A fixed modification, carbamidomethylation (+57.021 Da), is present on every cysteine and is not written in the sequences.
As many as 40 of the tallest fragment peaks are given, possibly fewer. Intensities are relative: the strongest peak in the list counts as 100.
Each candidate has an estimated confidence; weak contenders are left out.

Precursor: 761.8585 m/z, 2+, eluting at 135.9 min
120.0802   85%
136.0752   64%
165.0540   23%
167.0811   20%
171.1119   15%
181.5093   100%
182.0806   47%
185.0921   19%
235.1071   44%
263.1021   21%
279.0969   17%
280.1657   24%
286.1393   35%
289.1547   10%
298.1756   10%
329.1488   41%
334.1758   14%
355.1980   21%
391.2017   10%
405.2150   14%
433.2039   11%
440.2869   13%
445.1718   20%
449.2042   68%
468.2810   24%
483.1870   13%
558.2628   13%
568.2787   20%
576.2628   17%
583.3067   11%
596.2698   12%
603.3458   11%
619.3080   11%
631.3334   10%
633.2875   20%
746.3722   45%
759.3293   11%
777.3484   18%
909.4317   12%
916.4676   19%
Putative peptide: YDPSIGIYGLDFY [confident, 99%]
Chemical formula: C74H99N13O22; Error: -0.2 ppm; Intensity explained: 72%; Backbone bonds with an ion: 7 of 12; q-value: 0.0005; From protein: Large ribosomal subunit protein uL5 (RPL11, P62913); Organism: Homo sapiens; Residues whose order the peaks leave open: Y1-D2, P3-I5, G9-D11
Fragment matches: 182.08 [y1+]; 329.15 [y2+]; 777.35 [y6+]; 279.10 [b2+]; 576.26 [b5+]; 633.29 [b6+]; 746.37 [b7+]; 909.43 [b8+]; 596.27 [y5-H2O+]; 759.33 [y6-H2O+]; 445.17 [b4-H2O+]; 167.08 [internal PS-H2O]; 171.11 [internal IG]; 185.09 [internal PS]; 235.11 [internal DF-CO]; 263.10 [internal DF]; 280.17 [internal PSI-H2O]; 286.14 [internal GLD]; 298.18 [internal PSI]; 334.18 [internal GIY]; 355.20 [internal PSIG]; 433.20 [internal GLDF]; 449.20 [internal YGLD]; 468.28 [internal PSIGI]; 120.08 [imm(F)]; 136.08 [imm(Y)]

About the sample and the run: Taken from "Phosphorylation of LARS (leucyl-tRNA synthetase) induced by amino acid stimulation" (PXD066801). Species: Homo sapiens. Experimental condition: strain: HEK293T; material: cells; genotype: overexpression of FLAG-tagged LARS; extract: anti-FLAG affinity purification, in-gel digest of LARS band. Proteins were proteolysed with trypsin. Source instrument: Orbitrap Eclipse.